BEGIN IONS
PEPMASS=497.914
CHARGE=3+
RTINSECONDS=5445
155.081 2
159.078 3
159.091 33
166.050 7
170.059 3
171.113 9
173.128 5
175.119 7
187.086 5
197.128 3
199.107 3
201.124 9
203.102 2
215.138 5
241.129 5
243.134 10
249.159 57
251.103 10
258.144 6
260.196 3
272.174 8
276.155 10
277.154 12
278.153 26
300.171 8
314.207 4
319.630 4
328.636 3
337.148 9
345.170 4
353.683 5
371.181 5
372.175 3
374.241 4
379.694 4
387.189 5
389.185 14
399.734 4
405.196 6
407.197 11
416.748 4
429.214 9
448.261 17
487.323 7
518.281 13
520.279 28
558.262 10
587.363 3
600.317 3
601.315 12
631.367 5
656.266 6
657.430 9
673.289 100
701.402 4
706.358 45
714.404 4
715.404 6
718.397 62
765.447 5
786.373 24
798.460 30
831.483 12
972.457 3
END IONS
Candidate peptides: {"TREGNDLWLEMK": 0.99}
Molecular formula: C64H102N18O21S; Species: Aquifex aeolicus; Observed mass: 1490.720 Da; Order not fixed by the main ion series: T1-N5, M11-K12
Peak labels:
278.153: y2
407.197: y3
520.279: y4
706.358: y5
353.683: y5²⁺
558.262: b5
673.289: b6
337.148: b6²⁺
786.373: b7
972.457: b8
389.185: y3-H2O
345.170: y5-NH3²⁺
241.129: b2-NH3
656.266: b6-NH3
328.636: b6-NH3²⁺
215.138: internal-LE-CO
243.134: internal-LE
272.174: internal-LW-CO
300.171: internal-LW
429.214: internal-WLE
159.091: imm. W
Looks chimeric with: YLSILEEK [z=2] - y2 276.155, b2 277.154, y3 405.196, y4 518.281, y5 631.367, y6 718.397, y7 831.483

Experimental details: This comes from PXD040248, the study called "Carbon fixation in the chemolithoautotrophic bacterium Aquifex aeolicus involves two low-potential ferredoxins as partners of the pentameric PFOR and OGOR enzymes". Sampled organism(s): Aquifex aeolicus. Sample details: strain: VF5; material: cells; medium: SME mineral medium with thiosulfate under H2/CO2; time: late exponential phase; extract: total protein extract (5% SDS), S-Trap digestion. Peptides were produced with trypsin as the protease. Tandem mass spectra were obtained on Q Exactive by means of HCD fragmentation.